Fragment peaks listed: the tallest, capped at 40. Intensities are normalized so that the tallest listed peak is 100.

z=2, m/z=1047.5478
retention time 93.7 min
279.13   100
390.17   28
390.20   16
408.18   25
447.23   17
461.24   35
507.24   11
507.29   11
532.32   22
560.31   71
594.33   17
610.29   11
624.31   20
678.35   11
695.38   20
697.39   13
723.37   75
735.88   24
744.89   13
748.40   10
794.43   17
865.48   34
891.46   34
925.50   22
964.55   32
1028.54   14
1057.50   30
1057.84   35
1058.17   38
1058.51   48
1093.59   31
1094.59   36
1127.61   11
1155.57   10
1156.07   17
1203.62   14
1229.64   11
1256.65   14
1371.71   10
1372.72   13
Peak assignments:
279.13	y2
390.17	y3-H2O
390.20	b3
408.18	y3
447.23	int. EFAV
461.24	b4
507.24	y4
507.29	int. PAPQI
532.32	a5
560.31	b5
594.33	int. PAPQIS
695.38	a6
723.37	b6
891.46	b8
1203.62	y11
1229.64	b11
1256.65	y12-H2O
1371.71	y13
1372.72	y13 iso1
Ranking:
* LEFAVYPAPQISTAVVEPY (99%)
Formula: C100H148N20O29
Error: +4.3 ppm
Explained intensity: 53%
Backbone bonds with an ion: 9 of 18
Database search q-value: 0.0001
Residues the ladder does not order: L1-F3, P7-A8, P9-I11, S12-V15, P18-Y19

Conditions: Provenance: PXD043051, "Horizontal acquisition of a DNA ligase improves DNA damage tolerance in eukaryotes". The sample was obtained from Adineta vaga. Sample conditions: material: whole animal soluble protein extract. Proteins were cut into peptides with trypsin. For these measurements the instrument was timsTOF Pro.